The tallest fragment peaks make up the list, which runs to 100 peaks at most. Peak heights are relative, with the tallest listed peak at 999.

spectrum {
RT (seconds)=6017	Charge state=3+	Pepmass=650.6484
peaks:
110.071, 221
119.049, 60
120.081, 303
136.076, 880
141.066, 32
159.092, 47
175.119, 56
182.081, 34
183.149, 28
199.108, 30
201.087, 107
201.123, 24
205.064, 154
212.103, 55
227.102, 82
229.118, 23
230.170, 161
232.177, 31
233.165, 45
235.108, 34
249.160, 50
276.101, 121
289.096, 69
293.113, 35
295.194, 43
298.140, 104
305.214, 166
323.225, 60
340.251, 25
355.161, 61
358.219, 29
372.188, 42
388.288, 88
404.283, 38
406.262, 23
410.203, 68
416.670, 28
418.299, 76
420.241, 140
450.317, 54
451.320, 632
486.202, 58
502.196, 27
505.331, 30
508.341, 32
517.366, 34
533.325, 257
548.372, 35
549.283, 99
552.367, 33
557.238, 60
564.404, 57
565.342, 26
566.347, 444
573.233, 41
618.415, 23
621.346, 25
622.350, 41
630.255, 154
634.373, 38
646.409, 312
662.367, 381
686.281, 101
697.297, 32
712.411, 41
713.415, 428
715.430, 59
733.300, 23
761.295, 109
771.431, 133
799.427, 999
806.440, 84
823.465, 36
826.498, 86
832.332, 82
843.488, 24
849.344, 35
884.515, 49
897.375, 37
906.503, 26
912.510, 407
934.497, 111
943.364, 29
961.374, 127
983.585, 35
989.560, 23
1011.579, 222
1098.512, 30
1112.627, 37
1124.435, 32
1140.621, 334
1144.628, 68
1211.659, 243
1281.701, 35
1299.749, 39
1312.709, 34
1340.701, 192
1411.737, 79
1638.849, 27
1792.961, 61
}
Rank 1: M[Oxidation]GAPEAGMAEYLFDK[TMTpro] (0.99)
Elemental formula: C80[13C]7H133N17[15N]2O27S2
Intensity explained: 39%
Backbone bonds with an ion: 12 of 14
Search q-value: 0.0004
Taxon: Mus musculus
Observed mass: 1948.923 Da
Identified fragments: imm Y 136.08 | y1 451.32 | y2 566.35 | y3 713.42 | imm F 120.08 | whole tag 305.21 | b7 630.26 | b2 205.06 | b10 961.37 | b3 276.10 | b8 761.30 | APE internal 298.14 | y4 826.50 | b9 832.33 | GAPE internal 355.16 | PEAGMA internal 557.24 | PEAGM internal 486.20 | b3-CH4SO 212.10 | b6 573.23 | b10-CH4SO 897.38 | b2-CH4SO 141.07 | b11 1124.44 | b8-CH4SO 697.30 | b10-H2O 943.36 | b5 502.20 | y5 989.56 | a8 733.30

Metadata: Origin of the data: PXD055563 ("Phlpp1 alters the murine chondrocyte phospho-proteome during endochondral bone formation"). The biological material was derived from Mus musculus. The digesting enzyme was trypsin. Measured on Orbitrap Fusion Lumos.